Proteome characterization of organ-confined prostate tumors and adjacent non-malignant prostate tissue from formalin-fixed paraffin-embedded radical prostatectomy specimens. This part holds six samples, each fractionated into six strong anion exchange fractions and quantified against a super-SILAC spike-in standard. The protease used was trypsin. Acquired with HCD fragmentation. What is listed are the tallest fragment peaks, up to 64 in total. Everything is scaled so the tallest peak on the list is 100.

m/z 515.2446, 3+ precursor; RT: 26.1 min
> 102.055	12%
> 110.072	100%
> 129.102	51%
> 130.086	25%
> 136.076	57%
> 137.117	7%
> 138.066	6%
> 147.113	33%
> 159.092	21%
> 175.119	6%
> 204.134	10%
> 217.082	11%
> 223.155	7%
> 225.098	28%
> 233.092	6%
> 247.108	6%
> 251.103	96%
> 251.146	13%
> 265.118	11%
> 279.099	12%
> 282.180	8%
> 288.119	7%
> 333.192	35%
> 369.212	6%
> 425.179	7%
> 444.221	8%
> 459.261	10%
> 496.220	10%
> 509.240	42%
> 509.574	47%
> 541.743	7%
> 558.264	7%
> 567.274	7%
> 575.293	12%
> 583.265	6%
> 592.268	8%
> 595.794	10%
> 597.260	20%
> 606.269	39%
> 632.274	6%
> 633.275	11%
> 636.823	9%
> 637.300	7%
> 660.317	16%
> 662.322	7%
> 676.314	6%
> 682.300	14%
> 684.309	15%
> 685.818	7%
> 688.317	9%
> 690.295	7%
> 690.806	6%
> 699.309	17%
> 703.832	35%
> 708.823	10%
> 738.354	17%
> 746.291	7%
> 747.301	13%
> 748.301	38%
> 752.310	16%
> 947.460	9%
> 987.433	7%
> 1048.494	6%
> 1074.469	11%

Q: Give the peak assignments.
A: y(1) +K 147.113, y(2) +W 333.192, y(7) 947.460, y(10)++ +AAT 595.794, y(11)++ +E 660.317, y(12)++ +S 703.832, b(2) +HS 225.098, b(4) +EA 425.179, b(5) +A 496.220, b(6) +T 597.260, b(10)++ 541.743, b(11)++ +E 606.269, b(12)++ +W 699.309, y(1)-H2O 129.102, y(1)-NH3 130.086, y(3)-H2O 444.221, prec-H2O+++ 509.240, int SE 217.082, int SEA 288.119, imm. E 102.055, imm. H 110.072, imm. W 159.092, prec-H2O+++ iso1 509.574

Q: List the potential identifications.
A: HSEAATAQ[Deamidated]REEWK, 0.99

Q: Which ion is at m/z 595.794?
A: m/z 595.794 is labelled y(10)++, which refers to the last 10 residues (AATAQREEWK), charge 2+.

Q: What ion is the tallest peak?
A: At m/z 110.072: imm. H, corresponding to the immonium ion of histidine.

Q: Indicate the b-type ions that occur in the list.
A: b2, b4, b5, b6, b10, b11 and b12.

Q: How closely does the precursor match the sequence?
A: Calc. m/z 515.2427, error +3.7 ppm.